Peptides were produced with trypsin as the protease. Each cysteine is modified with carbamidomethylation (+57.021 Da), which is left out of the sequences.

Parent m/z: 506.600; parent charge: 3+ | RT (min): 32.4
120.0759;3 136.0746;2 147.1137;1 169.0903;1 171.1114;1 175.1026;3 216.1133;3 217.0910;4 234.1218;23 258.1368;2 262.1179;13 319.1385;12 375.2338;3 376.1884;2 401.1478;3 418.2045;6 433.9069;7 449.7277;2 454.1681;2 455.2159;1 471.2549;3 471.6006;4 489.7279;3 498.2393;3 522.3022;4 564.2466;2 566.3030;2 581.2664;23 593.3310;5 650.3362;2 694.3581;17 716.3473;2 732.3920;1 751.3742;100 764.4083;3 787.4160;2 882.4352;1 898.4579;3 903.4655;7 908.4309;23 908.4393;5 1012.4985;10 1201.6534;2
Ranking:
  EKEHQVVSYSRR, 90%
Chemical formula: C64H104N22O21 | Intensity explained: 34% | Bond coverage: 3 of 11 | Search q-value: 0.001
Assignments: immonium Y 136.0746, b2 258.1368, b6 2+ 376.1884, y9 2+ 566.3030, y5-H2O 650.3362, b6 751.3742